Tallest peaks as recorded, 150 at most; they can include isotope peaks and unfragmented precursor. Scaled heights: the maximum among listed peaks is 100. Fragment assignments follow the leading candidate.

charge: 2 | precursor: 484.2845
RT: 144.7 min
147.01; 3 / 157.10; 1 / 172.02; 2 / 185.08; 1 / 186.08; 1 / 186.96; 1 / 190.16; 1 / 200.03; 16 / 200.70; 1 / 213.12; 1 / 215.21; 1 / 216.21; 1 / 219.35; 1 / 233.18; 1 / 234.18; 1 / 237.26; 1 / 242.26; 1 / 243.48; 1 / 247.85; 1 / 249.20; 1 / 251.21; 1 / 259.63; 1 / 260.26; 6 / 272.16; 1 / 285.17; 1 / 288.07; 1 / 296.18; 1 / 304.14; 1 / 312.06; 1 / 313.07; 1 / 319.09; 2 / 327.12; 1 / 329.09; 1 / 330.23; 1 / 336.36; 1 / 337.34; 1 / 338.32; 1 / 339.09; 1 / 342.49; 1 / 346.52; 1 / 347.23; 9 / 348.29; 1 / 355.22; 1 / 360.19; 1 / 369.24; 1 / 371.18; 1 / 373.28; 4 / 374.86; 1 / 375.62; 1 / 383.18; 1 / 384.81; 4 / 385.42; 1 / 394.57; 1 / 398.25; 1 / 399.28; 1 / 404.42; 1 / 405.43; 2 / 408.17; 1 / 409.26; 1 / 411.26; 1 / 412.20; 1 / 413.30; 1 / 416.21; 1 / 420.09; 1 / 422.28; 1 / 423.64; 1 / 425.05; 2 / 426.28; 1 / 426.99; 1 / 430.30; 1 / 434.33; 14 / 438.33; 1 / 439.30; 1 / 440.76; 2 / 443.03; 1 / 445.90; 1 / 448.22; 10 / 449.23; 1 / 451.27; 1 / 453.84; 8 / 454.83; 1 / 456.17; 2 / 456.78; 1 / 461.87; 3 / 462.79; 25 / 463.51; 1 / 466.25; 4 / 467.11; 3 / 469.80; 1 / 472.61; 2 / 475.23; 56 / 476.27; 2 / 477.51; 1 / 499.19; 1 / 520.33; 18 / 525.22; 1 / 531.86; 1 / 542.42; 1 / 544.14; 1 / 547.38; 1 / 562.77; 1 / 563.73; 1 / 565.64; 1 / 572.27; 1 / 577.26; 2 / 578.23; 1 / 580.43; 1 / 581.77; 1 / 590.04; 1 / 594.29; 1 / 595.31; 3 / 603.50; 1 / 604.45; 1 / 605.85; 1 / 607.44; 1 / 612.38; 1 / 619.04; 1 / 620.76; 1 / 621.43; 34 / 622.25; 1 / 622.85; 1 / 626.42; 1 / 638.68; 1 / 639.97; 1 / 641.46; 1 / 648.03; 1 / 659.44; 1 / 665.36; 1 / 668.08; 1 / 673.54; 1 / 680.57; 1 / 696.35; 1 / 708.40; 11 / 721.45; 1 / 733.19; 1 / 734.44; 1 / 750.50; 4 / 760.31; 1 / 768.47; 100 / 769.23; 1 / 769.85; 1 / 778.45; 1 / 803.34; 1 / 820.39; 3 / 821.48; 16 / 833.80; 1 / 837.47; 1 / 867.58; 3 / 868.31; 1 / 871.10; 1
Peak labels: 147.01 (y1+), 260.26 (y2+), 373.28 (y3+), 520.33 (y4+), 621.43 (y5+), 768.47 (y6+), 384.81 (y6++), 867.58 (y7+), 434.33 (y7++), 200.03 (b2+), 347.23 (b3+), 448.22 (b4+), 595.31 (b5+), 708.40 (b6+), 821.48 (b7+), 750.50 (y6-H2O+), 577.26 (b5-H2O+), 172.02 (a2+), 475.23 (prec-H2O++), 449.23 (b4+ isotope), 578.23 (b5-H2O+ isotope), 622.25 (y5+ isotope)
Rank 1: [+43.0058]-GVFTFIIK
Certainty: very likely, 85%
Chemical formula: C48H74N10O11
Calculated monoisotopic mass: 966.5539 Da
Mass error: +0.6 ppm
Explained intensity: 72%
Bonds covered: 7 of 7
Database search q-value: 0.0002
From protein: Uncharacterized Nudix hydrolase YvcI (yvcI, O06972)
Residues: 65-72
Taxon: Bacillus subtilis
Residues the ladder does not order: none

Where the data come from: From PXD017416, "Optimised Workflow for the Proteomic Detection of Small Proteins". The specimen is from Bacillus subtilis subsp. subtilis str. 168. Recorded for this sample: strain: 168 trp+; material: cells; extract: Lys-C digest; method: LTQ Orbitrap Elite, CID. Ion dissociation was performed by CID. Fragments were measured at unit resolution, so match them within 0.5 m/z.